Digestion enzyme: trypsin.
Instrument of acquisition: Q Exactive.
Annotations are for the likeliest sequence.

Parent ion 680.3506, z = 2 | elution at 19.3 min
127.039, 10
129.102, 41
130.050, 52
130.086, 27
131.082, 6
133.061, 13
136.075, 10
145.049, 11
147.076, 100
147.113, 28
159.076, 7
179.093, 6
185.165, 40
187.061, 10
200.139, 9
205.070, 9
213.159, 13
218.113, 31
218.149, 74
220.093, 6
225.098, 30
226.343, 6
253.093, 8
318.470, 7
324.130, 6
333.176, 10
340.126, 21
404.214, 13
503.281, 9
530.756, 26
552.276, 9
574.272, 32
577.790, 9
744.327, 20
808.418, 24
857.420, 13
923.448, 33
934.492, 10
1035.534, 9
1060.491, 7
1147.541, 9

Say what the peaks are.
* 147.11 = y1
* 218.15 = y2
* 333.18 = y3
* 404.21 = y4
* 503.28 = y5
* 808.42 = y8
* 923.45 = y9
* 530.76 = y10(2+)
* 1147.54 = y11
* 574.27 = y11(2+)
* 213.16 = b2
* 552.28 = b5
* 857.42 = b8
* 129.10 = y1-H2O
* 130.09 = y1-NH3
* 200.14 = y2-H2O
* 185.17 = a2
* 131.08 = int(GT-CO)
* 159.08 = int(GT)
* 225.10 = int(SH)
* 253.09 = int(HD)
* 340.13 = int(SHD)

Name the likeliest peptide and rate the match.
  LVSHDGTFVADAK	very strong

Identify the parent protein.
Dipeptidyl-peptidase 5 (AFUA_2G09030, P0C959, Aspergillus fumigatus), residues 581 to 593.

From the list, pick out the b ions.
b2, b5 and b8.

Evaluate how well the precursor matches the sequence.
m/z calculated: 680.3488. Resulting error: +2.7 ppm.